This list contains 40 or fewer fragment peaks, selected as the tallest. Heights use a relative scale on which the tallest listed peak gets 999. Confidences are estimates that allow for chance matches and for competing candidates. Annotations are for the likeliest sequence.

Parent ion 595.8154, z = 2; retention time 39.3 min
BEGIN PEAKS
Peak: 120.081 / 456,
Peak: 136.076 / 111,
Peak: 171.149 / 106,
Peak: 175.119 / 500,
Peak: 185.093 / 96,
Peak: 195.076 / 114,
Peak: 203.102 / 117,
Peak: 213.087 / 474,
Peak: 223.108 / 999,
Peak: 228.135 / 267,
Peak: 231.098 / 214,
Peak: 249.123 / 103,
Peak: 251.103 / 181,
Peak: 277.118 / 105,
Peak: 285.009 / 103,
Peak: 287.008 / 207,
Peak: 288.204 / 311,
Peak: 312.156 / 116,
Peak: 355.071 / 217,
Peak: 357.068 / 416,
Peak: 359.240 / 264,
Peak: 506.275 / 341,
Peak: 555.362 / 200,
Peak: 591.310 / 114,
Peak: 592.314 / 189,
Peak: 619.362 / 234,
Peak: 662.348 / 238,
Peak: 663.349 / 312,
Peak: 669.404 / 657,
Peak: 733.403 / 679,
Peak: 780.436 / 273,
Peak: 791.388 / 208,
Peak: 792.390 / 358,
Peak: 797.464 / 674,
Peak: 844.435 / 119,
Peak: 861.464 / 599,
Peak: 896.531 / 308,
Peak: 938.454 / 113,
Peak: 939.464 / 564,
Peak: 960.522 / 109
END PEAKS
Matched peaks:
* 175.12 = y(1)
* 288.20 = y(2)
* 359.24 = y(3)
* 506.28 = y(4)
* 619.36 = y(5)
* 733.40 = y(6)
* 861.46 = y(7)
* 960.52 = y(8)
* 231.10 = b(2)
* 555.36 = y(5)-CH4SO
* 669.40 = y(6)-CH4SO
* 797.46 = y(7)-CH4SO
* 844.44 = y(7)-NH3
* 896.53 = y(8)-CH4SO
* 213.09 = b(2)-H2O
* 312.16 = b(3)-H2O
* 203.10 = a(2)
Ranked matches:
1. ETVQNLM[Oxidation]ALR (99%)
PTMs: oxidation on M7
Calculated monoisotopic mass: 1189.6125 Da
Precursor mass error: +3.1 ppm
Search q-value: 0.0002
Protein: Glucose-6-phosphate 1-dehydrogenase (zwf, Q578Q7)
Residues: 185-194
Observed mass: 1189.616 Da
Stretches of unproven order: E1-T2
Likely interfering peptide: SYFEATVESR/2 at m/z 594.78, with b(2) 251.10, y(5) 591.31, y(6) 662.35, y(7) 791.39, y(8) 938.45

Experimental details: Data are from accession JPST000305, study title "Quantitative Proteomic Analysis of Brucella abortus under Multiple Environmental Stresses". Species sampled: Brucella abortus. Conditions of this sample: strain: 104-M; material: cells. Peptides were generated by digestion with trypsin. Note that the instrument was Q Exactive.